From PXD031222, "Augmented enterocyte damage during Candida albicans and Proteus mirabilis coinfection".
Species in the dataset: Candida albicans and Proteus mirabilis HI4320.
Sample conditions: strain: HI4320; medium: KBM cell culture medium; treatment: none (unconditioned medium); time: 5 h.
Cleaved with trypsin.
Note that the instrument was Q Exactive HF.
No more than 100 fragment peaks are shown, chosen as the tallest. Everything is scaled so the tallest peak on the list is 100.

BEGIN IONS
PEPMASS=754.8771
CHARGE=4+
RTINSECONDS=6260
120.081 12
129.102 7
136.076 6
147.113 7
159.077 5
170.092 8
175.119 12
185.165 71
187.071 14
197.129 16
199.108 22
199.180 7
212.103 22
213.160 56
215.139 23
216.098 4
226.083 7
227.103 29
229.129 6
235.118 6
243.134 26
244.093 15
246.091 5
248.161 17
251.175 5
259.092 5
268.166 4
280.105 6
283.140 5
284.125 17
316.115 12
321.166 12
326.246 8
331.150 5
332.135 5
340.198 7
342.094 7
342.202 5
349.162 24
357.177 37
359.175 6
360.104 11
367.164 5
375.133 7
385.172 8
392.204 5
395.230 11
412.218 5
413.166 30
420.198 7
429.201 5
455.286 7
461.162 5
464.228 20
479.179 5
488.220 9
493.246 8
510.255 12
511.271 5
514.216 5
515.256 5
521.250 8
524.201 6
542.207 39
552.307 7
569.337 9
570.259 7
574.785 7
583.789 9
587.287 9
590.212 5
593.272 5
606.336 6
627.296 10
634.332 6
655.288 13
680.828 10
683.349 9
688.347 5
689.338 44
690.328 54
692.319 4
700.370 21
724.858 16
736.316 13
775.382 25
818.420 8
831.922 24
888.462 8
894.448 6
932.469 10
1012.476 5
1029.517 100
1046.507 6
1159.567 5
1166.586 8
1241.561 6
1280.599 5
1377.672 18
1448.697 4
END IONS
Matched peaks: 159.08 [int(GT)]; 175.12 [y_1]; 185.17 [a_2]; 187.07 [int(EG)]; 197.13 [int(LT-H2O)]; 199.11 [int(PE-CO)]; 212.10 [int(PN)]; 213.16 [b_2]; 215.14 [int(LT)]; 216.10 [int(EN-CO)]; 226.08 [int(EN-H2O)]; 227.10 [int(PE)]; 235.12 [int(HP)]; 243.13 [int(IE)]; 244.09 [int(EN)]; 246.09 [int(NM)]; 259.09 [int(EE)]; 283.14 [int(APN)]; 284.13 [int(PEG)]; 316.12 [int(EGE)]; 326.25 [b_3]; 340.20 [int(PNK)]; 342.20 [int(VIE)]; 349.16 [int(PNH)]; 357.18 [int(IEN)]; 375.13 [int(ENM)]; 413.17 [int(PEGE)]; 420.20 [int(APNH)]; 429.20 [int(GEEI)]; 455.29 [b_4]; 464.23 [y_4]; 488.22 [int(IENM)]; 515.26 [y_9++]; 542.21 [int(PEGEE)]; 552.31 [b_5-NH3]; 574.79 [y_10-H2O++]; 583.79 [y_10++]; 593.27 [y_5]; 680.83 [y_12-NH3++]; 683.35 [b_6-NH3]; 689.34 [y_12++]; 690.33 [y_6]; 700.37 [b_6]; 724.86 [y_13++]; 775.38 [y_14++]; 818.42 [y_7]; 831.92 [y_15++]; 888.46 [y_16++]; 932.47 [y_8]; 1029.52 [y_9]; 1166.59 [y_10]; 1241.56 [b_11]; 1377.67 [y_12]; 1448.70 [y_13]
Peptide matches:
  LVIENMPEGEEILTAPNHPNKPEMGTR [almost certain, 99%]
Modifications: none
Formula: C129H210N36O43S2
Precursor mass error: -0.0 ppm
Explained intensity: 75%
Bond coverage: 17 of 26
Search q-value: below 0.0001
Protein: Glutamine--tRNA ligase (glnS, B4EV71)
Observed mass: 3015.479 Da
Order taken from the database: L1-V2, N5-M6, P7-E11, P16-N17, M24-T26